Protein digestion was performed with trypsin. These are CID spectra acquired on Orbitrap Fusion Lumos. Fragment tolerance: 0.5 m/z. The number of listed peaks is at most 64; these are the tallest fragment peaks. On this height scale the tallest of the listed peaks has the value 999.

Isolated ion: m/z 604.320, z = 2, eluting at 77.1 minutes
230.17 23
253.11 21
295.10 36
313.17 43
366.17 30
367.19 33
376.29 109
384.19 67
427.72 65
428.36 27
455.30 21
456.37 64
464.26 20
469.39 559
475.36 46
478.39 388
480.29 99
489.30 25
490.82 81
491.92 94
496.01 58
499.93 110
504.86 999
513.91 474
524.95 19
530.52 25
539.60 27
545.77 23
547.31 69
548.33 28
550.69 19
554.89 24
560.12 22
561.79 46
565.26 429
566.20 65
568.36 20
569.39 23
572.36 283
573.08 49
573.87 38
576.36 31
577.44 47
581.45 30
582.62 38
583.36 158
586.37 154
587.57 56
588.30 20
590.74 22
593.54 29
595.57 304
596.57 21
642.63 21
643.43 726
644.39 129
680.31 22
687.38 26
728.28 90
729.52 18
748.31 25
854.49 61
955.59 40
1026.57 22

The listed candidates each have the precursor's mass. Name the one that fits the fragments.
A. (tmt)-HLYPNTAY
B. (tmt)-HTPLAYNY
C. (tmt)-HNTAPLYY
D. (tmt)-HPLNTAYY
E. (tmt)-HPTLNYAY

Best fit: A
b and y ions matched: 12 for A, 7 for B, 5 for C, 5 for D and 10 for E.

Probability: 0.98
What each peak is: 643.43: b3+ | 513.91: b7++ | 565.26: y5+ | 478.39: b6++ | 595.57: precursor-H2O++ | 644.39: b3+ M+1 | 480.29: b2+ | 728.28: y6+ | 547.31: y5-H2O+ | 566.20: y5+ M+1 | 854.49: b5+ | 955.59: b6+ | 367.19: b1+ | 1026.57: b7+ | 253.11: y2+